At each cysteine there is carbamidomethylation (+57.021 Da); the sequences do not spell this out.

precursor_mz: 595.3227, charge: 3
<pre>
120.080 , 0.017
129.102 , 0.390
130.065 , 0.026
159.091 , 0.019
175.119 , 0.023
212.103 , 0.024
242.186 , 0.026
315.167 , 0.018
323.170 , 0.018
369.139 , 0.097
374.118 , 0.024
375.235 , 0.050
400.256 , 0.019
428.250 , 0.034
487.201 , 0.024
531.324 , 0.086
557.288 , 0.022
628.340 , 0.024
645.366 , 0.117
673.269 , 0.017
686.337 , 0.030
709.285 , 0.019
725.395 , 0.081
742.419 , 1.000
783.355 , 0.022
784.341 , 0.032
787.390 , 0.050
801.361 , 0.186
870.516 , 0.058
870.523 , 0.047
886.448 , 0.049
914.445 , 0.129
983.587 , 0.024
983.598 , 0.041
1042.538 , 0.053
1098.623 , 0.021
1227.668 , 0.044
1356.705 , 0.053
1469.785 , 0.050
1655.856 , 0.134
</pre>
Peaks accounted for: 175.119: y_1, 375.235: y_3, 531.324: y_5, 645.366: y_6, 742.419: y_7, 870.516: y_8, 983.598: y_9, 1098.623: y_10, 1227.668: y_11, 1356.705: y_12, 1469.785: y_13, 1655.856: y_15, 315.167: b_3, 428.250: b_4, 557.288: b_5, 686.337: b_6, 801.361: b_7, 914.445: b_8, 1042.538: b_9, 628.340: y_6-NH3, 725.395: y_7-NH3, 783.355: b_7-H2O, 784.341: b_7-NH3, 400.256: a_4, 886.448: a_8, 212.103: int. PN, 242.186: int. LK, 374.118: int. EED, 487.201: int. IEED
Rank 1: KGEIEEDLKPNGVLSR
Posterior probability: 0.99
Elemental formula: C76H130N22O27
Calculated monoisotopic mass: 1782.9476 Da
Mass error: -0.7 ppm
Share of listed intensity explained: 77%
Backbone bonds with an ion: 12 of 15

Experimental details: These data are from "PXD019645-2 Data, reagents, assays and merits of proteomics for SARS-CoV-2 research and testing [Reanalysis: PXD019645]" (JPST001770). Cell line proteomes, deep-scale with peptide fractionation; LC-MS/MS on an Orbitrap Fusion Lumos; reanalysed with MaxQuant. Protein digestion was performed with trypsin. The spectra were recorded on Orbitrap Fusion Lumos.